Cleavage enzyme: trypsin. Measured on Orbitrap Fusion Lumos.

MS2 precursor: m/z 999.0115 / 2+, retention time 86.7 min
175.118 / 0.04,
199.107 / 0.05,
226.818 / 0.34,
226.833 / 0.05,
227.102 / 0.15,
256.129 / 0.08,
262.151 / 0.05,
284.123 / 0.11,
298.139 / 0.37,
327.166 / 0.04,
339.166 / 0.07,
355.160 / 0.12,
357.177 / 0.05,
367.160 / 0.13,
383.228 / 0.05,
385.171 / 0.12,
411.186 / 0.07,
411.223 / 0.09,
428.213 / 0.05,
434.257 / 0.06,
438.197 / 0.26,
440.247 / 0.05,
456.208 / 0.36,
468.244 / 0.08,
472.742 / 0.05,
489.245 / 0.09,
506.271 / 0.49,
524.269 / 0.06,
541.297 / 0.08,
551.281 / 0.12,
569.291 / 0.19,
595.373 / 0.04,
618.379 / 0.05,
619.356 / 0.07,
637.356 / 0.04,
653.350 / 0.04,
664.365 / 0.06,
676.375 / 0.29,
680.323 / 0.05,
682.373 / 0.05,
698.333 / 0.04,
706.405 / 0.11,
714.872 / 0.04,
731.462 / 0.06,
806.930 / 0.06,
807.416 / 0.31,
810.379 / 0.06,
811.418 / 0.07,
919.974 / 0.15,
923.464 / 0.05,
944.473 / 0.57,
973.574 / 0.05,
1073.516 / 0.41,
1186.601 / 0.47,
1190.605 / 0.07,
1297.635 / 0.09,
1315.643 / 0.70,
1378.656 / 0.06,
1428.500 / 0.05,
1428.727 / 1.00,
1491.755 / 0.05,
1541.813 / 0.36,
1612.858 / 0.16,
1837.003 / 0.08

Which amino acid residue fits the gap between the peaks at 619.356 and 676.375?
The match is glycine (G): gap 57.019, residue mass 57.021.

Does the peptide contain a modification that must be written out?
No.

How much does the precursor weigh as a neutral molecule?
M = (m/z − 1.00728) × 2 = 1996.008 Da.

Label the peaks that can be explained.
175.118: y1
199.107: internal PE-CO
227.102: internal PE
256.129: b3
262.151: y2
284.123: internal GPE
298.139: internal PEA
355.160: internal GPEA
357.177: a4
367.160: b4-H2O
385.171: b4
411.223: internal PEAI
428.213: a5
438.197: b5-H2O
456.208: b5
489.245: y4-NH3
506.271: y4
541.297: a6
551.281: b6-H2O
569.291: b6
619.356: y5
653.350: internal PEAILE
664.365: b7-H2O
676.375: y6
682.373: b7
714.872: y12(2+)
806.930: y14(2+)
807.416: y7
811.418: b8
919.974: y16(2+)
944.473: y8
1073.516: y9
1186.601: y10
1190.605: b11
1297.635: y11-H2O
1315.643: y11
1378.656: b13
1428.727: y12
1491.755: b14
1541.813: y13
1612.858: y14

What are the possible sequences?
TGPEAILELEHMGLPFSR
Confidence: 99%